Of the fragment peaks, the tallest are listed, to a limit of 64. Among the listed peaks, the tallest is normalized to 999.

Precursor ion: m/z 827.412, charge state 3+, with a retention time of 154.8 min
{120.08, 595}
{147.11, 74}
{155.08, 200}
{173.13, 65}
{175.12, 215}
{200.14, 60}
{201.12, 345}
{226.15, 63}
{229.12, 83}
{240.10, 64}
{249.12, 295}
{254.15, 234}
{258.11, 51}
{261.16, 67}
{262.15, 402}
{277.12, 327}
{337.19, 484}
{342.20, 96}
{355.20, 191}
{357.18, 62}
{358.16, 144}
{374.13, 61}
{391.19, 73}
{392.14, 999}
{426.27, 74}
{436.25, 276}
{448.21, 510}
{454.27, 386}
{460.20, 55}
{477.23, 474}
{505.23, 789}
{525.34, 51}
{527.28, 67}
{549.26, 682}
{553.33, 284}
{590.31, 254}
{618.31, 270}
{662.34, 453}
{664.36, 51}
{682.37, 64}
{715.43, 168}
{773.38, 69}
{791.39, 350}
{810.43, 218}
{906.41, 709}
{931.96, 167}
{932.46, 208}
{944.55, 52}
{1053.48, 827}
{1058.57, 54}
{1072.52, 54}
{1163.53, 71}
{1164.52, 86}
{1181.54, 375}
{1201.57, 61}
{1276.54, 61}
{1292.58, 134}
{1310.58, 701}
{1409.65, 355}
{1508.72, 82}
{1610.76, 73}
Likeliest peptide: FEDIIPGVTVVEQFDELTGESR - 99%
Modified residues: none; Elemental formula: C110H170N26O39; Share of listed intensity explained: 86%
Labelled peaks: y1 (175.12) | y2 (262.15) | y3 (391.19) | y4 (448.21) | y5 (549.26) | y6 (662.34) | y7 (791.39) | y8 (906.41) | y9 (1053.48) | y10 (1181.54) | y11 (1310.58) | y12 (1409.65) | y13 (1508.72) | y17^2+ (931.96) | b2 (277.12) | b3 (392.14) | b4 (505.23) | b5 (618.31) | y7-18 (773.38) | y10-18 (1163.53) | y10-17 (1164.52) | y11-18 (1292.58) | b3-18 (374.13) | a2 (249.12) | a4 (477.23) | a5 (590.31) | PG internal (155.08) | VT-28 internal (173.13) | VT internal (201.12) | DI internal (229.12) | EQ-18 internal (240.10) | PGV internal (254.15) | EQ internal (258.11) | DII internal (342.20) | PGVT internal (355.20) | VEQ internal (357.18) | EDI internal (358.16) | PGVTV internal (454.27) | PGVTVV internal (553.33) | Imm-F (120.08) | y17^2+ 13C (932.46)

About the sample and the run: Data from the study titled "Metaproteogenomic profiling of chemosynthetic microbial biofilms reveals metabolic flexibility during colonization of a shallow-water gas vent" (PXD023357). Proteolysis: trypsin.